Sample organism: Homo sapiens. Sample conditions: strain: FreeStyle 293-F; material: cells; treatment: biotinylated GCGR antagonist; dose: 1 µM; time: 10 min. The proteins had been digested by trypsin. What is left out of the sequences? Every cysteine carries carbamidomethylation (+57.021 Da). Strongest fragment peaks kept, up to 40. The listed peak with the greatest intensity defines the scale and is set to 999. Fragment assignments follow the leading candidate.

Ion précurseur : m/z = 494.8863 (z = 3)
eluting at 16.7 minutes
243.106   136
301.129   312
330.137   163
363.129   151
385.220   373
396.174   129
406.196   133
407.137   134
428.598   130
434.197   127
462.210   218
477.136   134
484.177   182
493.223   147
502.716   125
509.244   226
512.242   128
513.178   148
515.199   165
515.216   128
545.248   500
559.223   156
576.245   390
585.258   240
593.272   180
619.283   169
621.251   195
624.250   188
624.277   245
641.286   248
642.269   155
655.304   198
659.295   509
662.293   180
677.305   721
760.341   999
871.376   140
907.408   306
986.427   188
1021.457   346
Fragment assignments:
y3	385.22
y4	545.25
y5	659.30
y6	760.34
y7	907.41
y8	1021.46
b5	576.25
y5-H2O	641.29
y5-NH3	642.27
y8-NH3++	502.72
b5-NH3	559.22
Best hit: VM(+15.99)SQNFTNCHTK
How sure: firm, 99%
Modified residues: oxidation on M2
Calculated monoisotopic mass: 1481.6391 Da
Bonds covered: 6 of 11
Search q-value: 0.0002
Protein match: Ras GTPase-activating protein-binding protein 1 (G3BP1, Q13283)
Organism: Homo sapiens
Residues the ladder does not order: V1-Q4, H10-K12